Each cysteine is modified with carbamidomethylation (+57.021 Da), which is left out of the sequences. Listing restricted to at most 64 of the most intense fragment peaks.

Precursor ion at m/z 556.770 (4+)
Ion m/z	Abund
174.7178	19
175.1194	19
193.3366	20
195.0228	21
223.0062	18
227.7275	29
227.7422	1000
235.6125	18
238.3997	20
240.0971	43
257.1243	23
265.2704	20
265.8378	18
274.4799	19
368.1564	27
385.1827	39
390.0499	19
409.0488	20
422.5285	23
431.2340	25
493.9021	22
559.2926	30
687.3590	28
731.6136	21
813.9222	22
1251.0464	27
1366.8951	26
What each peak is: 175.12 = y1 +R, 431.23 = y3 +QQ, 559.29 = y4 +Q, 687.36 = y5 +Q, 257.12 = b2 +QQ, 385.18 = b3 +Q, 240.10 = b2-NH3, 368.16 = b3-NH3
Candidate peptides:
1. QQQQQQQQQQQQQQQQR (prob. 0.90)
Modifications: none | Monoisotopic mass: 2223.0489 Da | Bond coverage: 6 of 16 | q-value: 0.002 | Stretches of unproven order: none

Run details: The digestion used trypsin. Fragmentation by HCD.